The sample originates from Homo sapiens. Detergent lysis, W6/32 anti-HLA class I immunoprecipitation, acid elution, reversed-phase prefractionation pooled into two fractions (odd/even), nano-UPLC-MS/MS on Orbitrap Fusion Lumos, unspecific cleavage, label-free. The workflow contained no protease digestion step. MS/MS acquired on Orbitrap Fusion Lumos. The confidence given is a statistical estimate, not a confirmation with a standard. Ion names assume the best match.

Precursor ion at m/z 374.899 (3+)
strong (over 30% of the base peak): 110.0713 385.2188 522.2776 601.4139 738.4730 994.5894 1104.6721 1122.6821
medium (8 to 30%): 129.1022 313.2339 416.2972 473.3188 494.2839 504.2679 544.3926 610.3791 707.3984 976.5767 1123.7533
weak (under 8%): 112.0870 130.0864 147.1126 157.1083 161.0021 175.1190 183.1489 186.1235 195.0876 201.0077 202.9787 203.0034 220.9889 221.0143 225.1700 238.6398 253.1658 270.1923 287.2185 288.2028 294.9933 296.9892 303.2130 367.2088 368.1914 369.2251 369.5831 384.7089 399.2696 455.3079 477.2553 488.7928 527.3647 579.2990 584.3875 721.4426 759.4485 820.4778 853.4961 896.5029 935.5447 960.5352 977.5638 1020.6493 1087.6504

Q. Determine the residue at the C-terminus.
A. Lysine (K).

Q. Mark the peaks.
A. 110.07 is imm H, 112.09 is imm R-17, 129.10 is y(1)-18, 130.09 is y(1)-17, 147.11 is y(1), 186.12 is internal GK, 195.09 is internal HG, 253.17 is b(2)-17, 270.19 is b(2), 303.21 is y(2), 367.21 is b(3)-18, 368.19 is b(3)-17, 369.23 is p-17^3, 385.22 is b(3), 399.27 is y(3)-17, 416.30 is y(3), 455.31 is internal GKLR, 488.79 is b(8)^2, 494.28 is a(4), 504.27 is b(4)-18, 522.28 is b(4), 527.36 is y(4)-17, 544.39 is y(4), 579.30 is b(5), 584.39 is y(5)-17, 601.41 is y(5), 707.40 is b(6), 721.44 is y(6)-17, 738.47 is y(6), 820.48 is b(7), 853.50 is y(7), 976.58 is b(8), 1122.68 is p

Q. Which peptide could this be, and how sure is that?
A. RLDHGKLRK (confidence 99%)

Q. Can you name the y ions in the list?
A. y1, y2, y3, y4, y5, y6 and y7.